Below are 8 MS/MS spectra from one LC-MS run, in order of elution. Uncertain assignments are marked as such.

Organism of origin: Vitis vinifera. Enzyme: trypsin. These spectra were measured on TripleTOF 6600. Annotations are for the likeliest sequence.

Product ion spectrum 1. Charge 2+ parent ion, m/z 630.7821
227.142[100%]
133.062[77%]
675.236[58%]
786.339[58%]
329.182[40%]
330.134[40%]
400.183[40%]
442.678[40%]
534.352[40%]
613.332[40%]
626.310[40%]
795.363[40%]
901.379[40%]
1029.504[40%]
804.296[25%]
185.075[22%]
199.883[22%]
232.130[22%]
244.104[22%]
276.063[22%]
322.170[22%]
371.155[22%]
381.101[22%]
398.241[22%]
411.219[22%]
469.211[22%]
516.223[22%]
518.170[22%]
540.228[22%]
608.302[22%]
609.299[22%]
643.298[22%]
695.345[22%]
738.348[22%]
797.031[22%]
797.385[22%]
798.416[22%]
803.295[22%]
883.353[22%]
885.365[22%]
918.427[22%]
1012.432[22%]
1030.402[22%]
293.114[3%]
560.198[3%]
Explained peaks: 227.142 b2; 133.062 y1; 675.236 int. PSTNC[Carbamidomethyl]D; 786.339 b7; 400.183 int. PSTN; 626.310 b6; 901.379 b8; 232.130 y2; 411.219 b4; 518.170 int. NC[Carbamidomethyl]DQ; 608.302 b6-18; 609.299 b6-17; 883.353 b8-18; 1012.432 b9-17
First choice: [Delta:H(2)C(2)]-ISPSTNC[Carbamidomethyl]DQVN
Posterior probability: 85%
Competing matches: another sequence or form (prob. 15%)

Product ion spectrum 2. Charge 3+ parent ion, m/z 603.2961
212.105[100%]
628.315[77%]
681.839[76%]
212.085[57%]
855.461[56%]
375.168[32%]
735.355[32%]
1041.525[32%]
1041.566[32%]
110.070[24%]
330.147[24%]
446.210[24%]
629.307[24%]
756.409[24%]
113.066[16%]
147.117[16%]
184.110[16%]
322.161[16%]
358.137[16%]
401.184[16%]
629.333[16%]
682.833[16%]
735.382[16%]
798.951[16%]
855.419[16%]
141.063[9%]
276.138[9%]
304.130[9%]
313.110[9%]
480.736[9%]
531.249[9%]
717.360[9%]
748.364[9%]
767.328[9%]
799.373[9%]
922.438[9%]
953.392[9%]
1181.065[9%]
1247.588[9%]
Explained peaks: 212.105 b2; 628.315 y6; 681.839 y12^2; 855.461 y8; 375.168 b3; 735.355 int. PSHWVQ; 1041.525 y9; 110.070 immonium H; 446.210 b4; 629.307 y6+i; 184.110 a2; 358.137 b3-17; 531.249 y5; 717.360 y13^2; 767.328 b7; 953.392 b8; 1247.588 y11-18
First choice: [Delta:H(2)C(2)]-ANYAPSHWVQPGQGNR
Posterior probability: 40%
Competing matches: another sequence or form (prob. 60%)

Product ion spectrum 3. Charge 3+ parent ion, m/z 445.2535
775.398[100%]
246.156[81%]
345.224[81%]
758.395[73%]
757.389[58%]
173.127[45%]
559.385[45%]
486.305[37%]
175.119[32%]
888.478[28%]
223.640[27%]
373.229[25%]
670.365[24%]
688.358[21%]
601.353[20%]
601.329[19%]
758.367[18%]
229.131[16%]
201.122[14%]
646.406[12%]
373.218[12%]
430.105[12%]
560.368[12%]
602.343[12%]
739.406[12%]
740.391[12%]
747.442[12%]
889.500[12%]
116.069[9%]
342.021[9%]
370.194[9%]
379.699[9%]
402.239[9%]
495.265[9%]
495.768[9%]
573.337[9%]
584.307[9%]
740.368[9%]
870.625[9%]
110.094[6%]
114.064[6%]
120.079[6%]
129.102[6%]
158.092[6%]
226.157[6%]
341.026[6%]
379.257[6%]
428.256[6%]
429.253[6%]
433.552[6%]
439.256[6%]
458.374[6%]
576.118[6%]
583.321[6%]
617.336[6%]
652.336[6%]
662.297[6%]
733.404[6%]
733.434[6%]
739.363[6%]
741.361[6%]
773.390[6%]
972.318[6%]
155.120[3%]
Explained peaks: 775.398 b7; 246.156 y2; 345.224 y3; 757.389 b7-18; 173.127 int. SI-28; 486.305 b4; 175.119 y1; 888.478 b8; 223.640 y4^2; 670.365 b6-18; 688.358 b6; 601.329 b5; 758.367 b7-17; 229.131 y2-17; 201.122 int. SI; 646.406 y6; 373.218 b3; 602.343 b5+i; 379.699 b7-17^2; 495.265 b9^2; 495.768 b9^2+i; 573.337 a5; 584.307 b5-17; 120.079 immonium F; 158.092 y1-17; 226.157 b2; 428.256 y4-18; 429.253 y4-17; 439.256 parent-18^3; 583.321 b5-18; 733.434 y7; 155.120 b1
First choice: [Delta:H(2)C(2)]-KAFIDSSITVAR
Posterior probability: 60%
Competing matches: another sequence or form (prob. 40%)

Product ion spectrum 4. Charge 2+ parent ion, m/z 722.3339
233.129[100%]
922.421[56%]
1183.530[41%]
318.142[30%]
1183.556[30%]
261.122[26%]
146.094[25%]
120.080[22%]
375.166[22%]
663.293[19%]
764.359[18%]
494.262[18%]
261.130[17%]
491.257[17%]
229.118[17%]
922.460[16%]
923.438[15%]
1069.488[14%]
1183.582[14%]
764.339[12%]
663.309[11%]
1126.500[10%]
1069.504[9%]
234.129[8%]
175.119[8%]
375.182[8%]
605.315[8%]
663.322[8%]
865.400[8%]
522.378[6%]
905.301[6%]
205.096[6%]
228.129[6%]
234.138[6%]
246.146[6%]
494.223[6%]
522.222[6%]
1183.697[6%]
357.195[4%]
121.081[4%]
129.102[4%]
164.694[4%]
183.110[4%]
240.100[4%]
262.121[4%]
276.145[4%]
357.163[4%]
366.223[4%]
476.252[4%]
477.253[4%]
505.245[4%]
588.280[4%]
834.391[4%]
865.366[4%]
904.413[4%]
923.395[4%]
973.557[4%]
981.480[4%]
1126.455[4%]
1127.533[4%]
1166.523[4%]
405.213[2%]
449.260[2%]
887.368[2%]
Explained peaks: 233.129 a2; 922.421 y9; 1183.530 y12; 318.142 b3; 261.122 b2; 120.080 immonium F; 375.166 b4; 764.359 y7; 491.257 y4; 923.438 y9+i; 1069.488 y10; 663.309 y6; 1126.500 y11; 234.129 a2+i; 175.119 y1; 865.400 y8; 205.096 int. FG; 121.081 immonium F+i; 262.121 int. FGG; 588.280 y5-18; 904.413 y9-18; 1166.523 y12-17
First choice: [Delta:H(2)C(2)]-SFGGFGTTGDTNTR
Posterior probability: 70%
Competing matches: another sequence or form (prob. 30%)

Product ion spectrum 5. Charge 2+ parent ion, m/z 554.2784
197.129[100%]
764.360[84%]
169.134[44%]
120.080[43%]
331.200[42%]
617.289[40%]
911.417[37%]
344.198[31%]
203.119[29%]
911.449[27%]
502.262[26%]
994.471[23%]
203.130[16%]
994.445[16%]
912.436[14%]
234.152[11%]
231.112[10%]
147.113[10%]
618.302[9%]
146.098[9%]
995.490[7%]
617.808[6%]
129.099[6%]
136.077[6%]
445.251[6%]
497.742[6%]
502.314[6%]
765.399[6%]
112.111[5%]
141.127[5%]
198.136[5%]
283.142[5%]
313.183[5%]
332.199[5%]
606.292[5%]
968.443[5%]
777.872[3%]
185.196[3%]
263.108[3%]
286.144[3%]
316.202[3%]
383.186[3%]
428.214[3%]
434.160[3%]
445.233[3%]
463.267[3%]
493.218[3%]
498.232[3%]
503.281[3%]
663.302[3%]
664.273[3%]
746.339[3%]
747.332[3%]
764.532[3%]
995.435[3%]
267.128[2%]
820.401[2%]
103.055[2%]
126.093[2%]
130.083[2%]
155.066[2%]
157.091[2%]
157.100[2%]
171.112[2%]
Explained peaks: 197.129 b2; 764.360 y7; 169.134 a2; 120.080 immonium F; 331.200 y3; 617.289 y6; 911.417 y8; 344.198 b3; 502.262 y5; 912.436 y8+i; 234.152 y2; 147.113 y1; 618.302 y6+i; 129.099 y1-18; 112.111 a1; 198.136 b2+i; 313.183 y3-18; 332.199 y3+i; 606.292 b5; 968.443 y9; 316.202 a3; 428.214 y4-17; 434.160 int. FDGN; 445.233 y4; 663.302 b6; 746.339 y7-18; 747.332 y7-17; 130.083 y1-17
First choice: [Delta:H(2)C(2)]-LGFFDGNPSK
Posterior probability: 80%
Competing matches: another sequence or form (prob. 20%)

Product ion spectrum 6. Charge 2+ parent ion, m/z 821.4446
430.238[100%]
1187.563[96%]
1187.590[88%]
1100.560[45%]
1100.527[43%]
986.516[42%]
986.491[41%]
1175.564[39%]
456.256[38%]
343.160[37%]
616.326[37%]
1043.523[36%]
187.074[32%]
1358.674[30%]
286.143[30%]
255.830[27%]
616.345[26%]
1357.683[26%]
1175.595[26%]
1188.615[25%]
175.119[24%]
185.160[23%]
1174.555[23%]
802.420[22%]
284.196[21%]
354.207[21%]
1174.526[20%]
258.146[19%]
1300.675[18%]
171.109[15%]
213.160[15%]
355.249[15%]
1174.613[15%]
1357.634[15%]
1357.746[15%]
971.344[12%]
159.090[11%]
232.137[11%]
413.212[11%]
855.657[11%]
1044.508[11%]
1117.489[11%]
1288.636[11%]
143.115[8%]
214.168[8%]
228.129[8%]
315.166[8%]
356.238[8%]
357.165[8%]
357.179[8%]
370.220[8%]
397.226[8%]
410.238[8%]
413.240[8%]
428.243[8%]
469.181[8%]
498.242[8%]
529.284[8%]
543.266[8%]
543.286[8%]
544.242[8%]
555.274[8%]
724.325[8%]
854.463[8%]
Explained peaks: 456.256 y4; 1358.674 y13+i; 1357.683 y13; 175.119 y1; 284.196 b3; 213.160 b2; 854.463 y8
First choice: VIAALGFDNGINPPSR with an M+1 precursor
Posterior probability: 65%
Competing matches: VIAALGFDN[Deamidated]GINPPSR (prob. 10%); VIAALGFDNGIN[Deamidated]PPSR (prob. 5%); another sequence or form (prob. 20%)
The 1 Da shift has two readings: isotope or deamidation.

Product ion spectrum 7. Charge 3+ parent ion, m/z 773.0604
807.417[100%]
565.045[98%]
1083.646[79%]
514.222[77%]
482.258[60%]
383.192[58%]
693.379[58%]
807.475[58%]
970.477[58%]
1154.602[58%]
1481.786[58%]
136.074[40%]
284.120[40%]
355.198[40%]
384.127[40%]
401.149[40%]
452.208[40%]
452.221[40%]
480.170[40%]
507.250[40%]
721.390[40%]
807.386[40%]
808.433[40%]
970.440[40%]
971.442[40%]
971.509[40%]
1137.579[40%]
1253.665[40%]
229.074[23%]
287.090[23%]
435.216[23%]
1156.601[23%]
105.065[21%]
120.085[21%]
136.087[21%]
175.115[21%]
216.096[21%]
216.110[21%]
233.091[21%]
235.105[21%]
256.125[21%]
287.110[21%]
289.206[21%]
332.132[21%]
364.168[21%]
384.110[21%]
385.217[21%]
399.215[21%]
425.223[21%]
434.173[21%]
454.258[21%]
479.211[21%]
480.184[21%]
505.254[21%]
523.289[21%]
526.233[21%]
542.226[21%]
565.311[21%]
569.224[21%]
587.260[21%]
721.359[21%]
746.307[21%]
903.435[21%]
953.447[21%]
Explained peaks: 807.417 y6; 514.222 b5; 482.258 int. PGEVV; 383.192 int. PGEV; 693.379 y5; 970.477 y7; 1154.602 y9; 1481.786 y12; 136.074 immonium Y; 401.149 b4; 452.221 int. PAPGE; 808.433 y6+i; 1137.579 y9-17; 1253.665 y10; 175.115 y1; 384.110 b4-17; 385.217 y3-17; 565.311 y4; 953.447 y7-17
First choice: N[Deamidated]GNNLPAPGEVVALYNQYNIR
Posterior probability: 70%
Competing matches: NGN[Deamidated]NLPAPGEVVALYNQYNIR (prob. 15%); NGNN[Deamidated]LPAPGEVVALYNQYNIR (prob. 10%)
Localization is not certain.

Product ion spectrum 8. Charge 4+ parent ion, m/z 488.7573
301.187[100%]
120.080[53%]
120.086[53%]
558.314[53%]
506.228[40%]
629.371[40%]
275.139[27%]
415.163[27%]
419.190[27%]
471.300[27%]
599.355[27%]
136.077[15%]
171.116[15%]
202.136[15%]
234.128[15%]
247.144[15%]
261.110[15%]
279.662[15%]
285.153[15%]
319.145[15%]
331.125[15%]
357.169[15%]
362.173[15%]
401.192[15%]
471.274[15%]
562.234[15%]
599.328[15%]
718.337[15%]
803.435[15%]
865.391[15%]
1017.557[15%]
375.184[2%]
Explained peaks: 301.187 y3; 120.080 immonium F; 558.314 y6; 506.228 b5; 629.371 y7; 275.139 b2; 419.190 b4; 471.300 y5; 171.116 int. GI; 247.144 a2; 279.662 y6^2; 285.153 int. GIN; 362.173 b3; 401.192 b4-18
First choice: [Delta:H(2)C(2)]-TFSGSVSGINFSLASGLPGK
Posterior probability: 40%
Competing matches: another sequence or form (prob. 60%)